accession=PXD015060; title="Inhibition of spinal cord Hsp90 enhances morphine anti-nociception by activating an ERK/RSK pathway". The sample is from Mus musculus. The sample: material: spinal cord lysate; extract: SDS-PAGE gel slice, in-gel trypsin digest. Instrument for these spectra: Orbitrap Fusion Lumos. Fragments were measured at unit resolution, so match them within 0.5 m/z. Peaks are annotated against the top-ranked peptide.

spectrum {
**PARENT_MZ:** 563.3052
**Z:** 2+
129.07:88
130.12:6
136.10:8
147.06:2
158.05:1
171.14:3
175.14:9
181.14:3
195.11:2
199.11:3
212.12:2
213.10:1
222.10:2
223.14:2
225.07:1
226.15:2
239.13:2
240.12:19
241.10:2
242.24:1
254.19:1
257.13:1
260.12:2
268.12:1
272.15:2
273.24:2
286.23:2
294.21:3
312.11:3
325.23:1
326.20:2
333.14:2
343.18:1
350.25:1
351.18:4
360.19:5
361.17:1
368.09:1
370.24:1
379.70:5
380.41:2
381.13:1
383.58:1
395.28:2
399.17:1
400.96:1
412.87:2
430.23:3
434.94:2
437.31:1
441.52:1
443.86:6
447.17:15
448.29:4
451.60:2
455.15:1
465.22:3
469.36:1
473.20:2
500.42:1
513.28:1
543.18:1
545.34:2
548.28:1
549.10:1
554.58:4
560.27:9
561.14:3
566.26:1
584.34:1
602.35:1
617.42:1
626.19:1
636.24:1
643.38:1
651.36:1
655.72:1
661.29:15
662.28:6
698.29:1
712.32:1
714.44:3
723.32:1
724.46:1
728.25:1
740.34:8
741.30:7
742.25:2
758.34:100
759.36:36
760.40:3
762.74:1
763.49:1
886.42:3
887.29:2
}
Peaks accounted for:
* 175.14 = y1
* 212.12 = a2
* 222.10 = b2-H2O
* 223.14 = b2-NH3
* 240.12 = b2
* 351.18 = b3-NH3
* 360.19 = y3
* 361.17 = y3 iso1
* 379.70 = y7++
* 430.23 = y4-NH3
* 443.86 = y8++
* 447.17 = y4 or b4-H2O
* 465.22 = b4
* 560.27 = y5
* 561.14 = y5 iso1
* 661.29 = y6
* 740.34 = y7-H2O
* 758.34 = y7
* 759.36 = y7 iso1
* 886.42 = y8
* 887.29 = y8 iso1
Top hit: [-17.0265]-QQKPTLSGQR
Estimated probability: 99%
Calculated monoisotopic mass: 1124.5938 Da
Matched intensity: 53%
Protein: eIF5-mimic protein 2 (Bzw1, Q9CQC6)
Protein's organism: Mus musculus
Precursor neutral mass: 1124.596 Da